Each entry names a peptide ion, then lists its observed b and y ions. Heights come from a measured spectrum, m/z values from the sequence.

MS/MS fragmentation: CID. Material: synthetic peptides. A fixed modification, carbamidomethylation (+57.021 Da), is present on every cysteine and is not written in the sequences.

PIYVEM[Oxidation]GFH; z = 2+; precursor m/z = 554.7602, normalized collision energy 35
#1 211.144 | 24 "b2"
#2 360.167 | 3 "y3"
#3 374.207 | 19 "b3"
#4 449.692 | 4 "y7++"
#5 473.276 | 10 "b4"
#6 506.234 | 2 "y8++"
#7 507.202 | 9 "y4"
#8 602.318 | 4 "b5"
#9 636.245 | 18 "y5"
#10 735.313 | 23 "y6"
#11 749.354 | 3 "b6"
#12 898.376 | 100 "y7"
#13 953.444 | 6 "b8"
#14 1011.460 | 5 "y8"

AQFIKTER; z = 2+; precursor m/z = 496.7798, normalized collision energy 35
#1 175.119 | 9 "y1"
#2 200.103 | 38 "b2"
#3 267.156 | 1 "y4++"
#4 304.162 | 5 "y2"
#5 347.171 | 40 "b3"
#6 397.232 | 91 "y6++"
#7 405.209 | 33 "y3"
#8 460.255 | 11 "b4"
#9 461.261 | 15 "y7++"
#10 533.304 | 57 "y4"
#11 646.388 | 47 "y5"
#12 689.398 | 2 "b6"
#13 793.457 | 100 "y6"
#14 818.441 | 10 "b7"

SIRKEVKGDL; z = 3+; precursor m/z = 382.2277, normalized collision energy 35
#1 132.102 | 4 "y1"
#2 201.123 | 3 "b2"
#3 243.163 | 2 "b4++"
#4 304.150 | 2 "y3"
#5 307.685 | 12 "b5++"
#6 357.224 | 5 "b3"
#7 421.266 | 13 "b7++"
#8 432.245 | 4 "y4"
#9 449.777 | 6 "b8++"
#10 472.780 | 31 "y8++"
#11 485.319 | 9 "b4"
#12 507.291 | 100 "b9++"
#13 529.322 | 6 "y9++"
#14 531.314 | 7 "y5"
#15 614.362 | 2 "b5"
#16 660.356 | 1 "y6"
#17 713.430 | 2 "b6"

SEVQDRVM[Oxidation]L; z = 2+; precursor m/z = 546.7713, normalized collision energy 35
#1 217.082 | 21 "b2"
#2 267.657 | 1 "y4++"
#3 279.137 | 23 "y2"
#4 316.150 | 22 "b3"
#5 358.172 | 5 "b6++"
#6 378.206 | 11 "y3"
#7 389.200 | 2 "y6++"
#8 407.706 | 3 "b7++"
#9 438.734 | 33 "y7++"
#10 444.209 | 4 "b4"
#11 481.224 | 100 "b8++"
#12 503.255 | 7 "y8++"
#13 534.307 | 9 "y4"
#14 559.236 | 2 "b5"
#15 649.334 | 21 "y5"
#16 715.337 | 16 "b6"
#17 777.392 | 36 "y6"
#18 814.405 | 44 "b7"
#19 876.461 | 18 "y7"
#20 961.441 | 2 "b8"

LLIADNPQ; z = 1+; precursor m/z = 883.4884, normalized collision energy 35
#1 340.259 | 6 "b3"
#2 358.172 | 14 "y3"
#3 411.297 | 6 "b4"
#4 473.199 | 6 "y4"
#5 526.324 | 11 "b5"
#6 544.236 | 22 "y5"
#7 640.366 | 100 "b6"
#8 657.320 | 39 "y6"
#9 737.419 | 14 "b7"

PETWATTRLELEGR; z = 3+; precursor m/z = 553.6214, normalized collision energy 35
#1 227.103 | 8 "b2"
#2 232.140 | 4 "y2"
#3 328.150 | 3 "b3"
#4 472.235 | 8 "b8++"
#5 474.267 | 3 "y4"
#6 487.275 | 3 "y8++"
#7 514.230 | 2 "b4"
#8 528.777 | 2 "b9++"
#9 537.799 | 7 "y9++"
#10 573.317 | 18 "y10++"
#11 585.267 | 1 "b5"
#12 593.299 | 2 "b10++"
#13 603.310 | 1 "y5"
#14 666.357 | 24 "y11++"
#15 714.362 | 4 "b12++"
#16 716.881 | 100 "y12++"
#17 781.402 | 23 "y13++"

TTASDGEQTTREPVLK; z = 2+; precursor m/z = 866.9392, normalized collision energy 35
#1 260.197 | 8 "y2"
#2 274.140 | 1 "b3"
#3 359.265 | 3 "y3"
#4 361.172 | 1 "b4"
#5 456.318 | 38 "y4"
#6 476.199 | 4 "b5"
#7 536.311 | 3 "y9++"
#8 574.763 | 1 "b11++"
#9 585.361 | 8 "y5"
#10 600.833 | 4 "y10++"
#11 629.344 | 100 "y11++"
#12 639.284 | 4 "b12++"
#13 662.263 | 4 "b7"
#14 686.857 | 7 "y12++"
#15 687.810 | 6 "b13++"
#16 730.373 | 17 "y13++"
#17 737.344 | 11 "b14++"
#18 741.462 | 10 "y6"
#19 765.892 | 31 "y14++"
#20 790.321 | 4 "b8"
#21 793.886 | 13 "b15++"
#22 816.415 | 7 "y15++"
#23 842.509 | 14 "y7"
#24 891.369 | 2 "b9"
#25 943.557 | 18 "y8"
#26 992.417 | 2 "b10"
#27 1071.616 | 14 "y9"
#28 1148.518 | 18 "b11"
#29 1200.658 | 7 "y10"
#30 1257.680 | 25 "y11"
#31 1277.560 | 62 "b12"
#32 1372.707 | 4 "y12"
#33 1374.613 | 3 "b13"
#34 1459.739 | 4 "y13"
#35 1473.682 | 31 "b14"
#36 1530.776 | 3 "y14"
#37 1586.766 | 18 "b15"

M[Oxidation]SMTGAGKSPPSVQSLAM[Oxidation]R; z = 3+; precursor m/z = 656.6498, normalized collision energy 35
#1 235.075 | 1 "b2"
#2 366.115 | 2 "b3"
#3 393.191 | 2 "y3"
#4 467.163 | 1 "b4"
#5 502.763 | 2 "y9++"
#6 506.276 | 2 "y4"
#7 551.290 | 100 "y10++"
#8 593.308 | 5 "y5"
#9 594.806 | 3 "y11++"
#10 595.221 | 2 "b6"
#11 624.292 | 3 "b13++"
#12 687.364 | 3 "y13++"
#13 688.321 | 2 "b14++"
#14 721.366 | 3 "y6"
#15 722.882 | 3 "y14++"
#16 731.837 | 1 "b15++"
#17 751.393 | 7 "y15++"
#18 780.338 | 1 "b8"
#19 788.379 | 1 "b16++"
#20 801.917 | 10 "y16++"
#21 820.435 | 2 "y7"
#22 867.370 | 6 "b9"
#23 1004.519 | 1 "y9"
#24 1101.572 | 2 "y10"